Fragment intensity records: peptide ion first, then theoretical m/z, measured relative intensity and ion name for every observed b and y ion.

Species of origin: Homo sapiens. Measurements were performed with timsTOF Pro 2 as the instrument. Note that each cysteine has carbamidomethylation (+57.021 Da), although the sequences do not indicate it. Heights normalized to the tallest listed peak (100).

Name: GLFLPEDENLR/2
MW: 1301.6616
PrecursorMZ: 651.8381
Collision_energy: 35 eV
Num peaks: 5
318.181 100 b3+
646.315 59 y5+
775.358 49 y6+
872.411 90 y7+
1132.563 43 y9+

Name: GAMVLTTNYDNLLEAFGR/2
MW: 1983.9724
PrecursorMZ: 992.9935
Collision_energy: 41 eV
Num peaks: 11
232.140 100 y2+
472.259 45 b5+
579.289 9 y5+
692.373 40 y6+
788.397 72 b8+
919.500 63 y8+
951.460 43 b9+
1034.526 9 y9+
1197.590 37 y10+
1406.698 26 b13+
1412.680 8 y12+

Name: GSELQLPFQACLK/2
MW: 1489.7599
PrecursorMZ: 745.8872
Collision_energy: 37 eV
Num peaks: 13
274.103 27 b3+
387.187 24 b4+
420.228 32 y3+
491.265 28 y4+
515.246 49 b5+
619.323 23 y5+
628.330 48 b6+
766.392 27 y6+
863.444 100 y7+
976.528 34 y8+
1071.547 35 b10+
1104.587 14 y9+
1217.671 19 y10+